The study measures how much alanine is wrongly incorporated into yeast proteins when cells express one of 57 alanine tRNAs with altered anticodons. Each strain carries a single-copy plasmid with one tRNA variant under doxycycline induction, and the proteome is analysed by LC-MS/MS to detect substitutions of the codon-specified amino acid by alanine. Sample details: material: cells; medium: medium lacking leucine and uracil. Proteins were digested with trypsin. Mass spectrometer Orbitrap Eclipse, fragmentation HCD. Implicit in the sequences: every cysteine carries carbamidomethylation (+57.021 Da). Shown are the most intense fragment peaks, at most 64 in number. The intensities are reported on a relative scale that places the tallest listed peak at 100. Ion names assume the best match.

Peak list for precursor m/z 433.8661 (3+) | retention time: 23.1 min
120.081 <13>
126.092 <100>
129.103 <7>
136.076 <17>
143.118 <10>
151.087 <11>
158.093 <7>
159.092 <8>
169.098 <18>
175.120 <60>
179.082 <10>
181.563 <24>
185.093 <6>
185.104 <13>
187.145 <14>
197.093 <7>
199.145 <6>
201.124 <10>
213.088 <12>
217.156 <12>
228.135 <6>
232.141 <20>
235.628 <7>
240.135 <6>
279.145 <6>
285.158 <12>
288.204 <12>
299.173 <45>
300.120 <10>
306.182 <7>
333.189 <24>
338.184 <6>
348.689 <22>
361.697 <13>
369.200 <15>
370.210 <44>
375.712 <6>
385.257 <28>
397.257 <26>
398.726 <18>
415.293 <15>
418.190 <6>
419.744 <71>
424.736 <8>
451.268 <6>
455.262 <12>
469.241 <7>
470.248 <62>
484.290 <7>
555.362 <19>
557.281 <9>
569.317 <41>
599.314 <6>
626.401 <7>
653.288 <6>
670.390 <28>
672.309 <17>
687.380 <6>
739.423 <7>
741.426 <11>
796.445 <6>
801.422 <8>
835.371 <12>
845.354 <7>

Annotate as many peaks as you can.
- y1 +R, 175.12
- y2 +G, 232.14
- y3 +H, 369.20
- y3^2, 185.10
- y4 +T, 470.25
- y4^2, 235.63
- y5 +S, 557.28
- y5^2, 279.15
- y6 +D, 672.31
- y7 +Y, 835.37
- y7^2, 418.19
- y1-NH3, 158.09
- imm F, 120.08
- imm K(ac)-NH3, 126.09
- imm Y, 136.08
- imm K(ac), 143.12

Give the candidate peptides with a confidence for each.
1) M(+15.99)FK(+42.01)YDSTHGR (confidence 98%)

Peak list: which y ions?
y1, y2, y3, y4, y5, y6 and y7.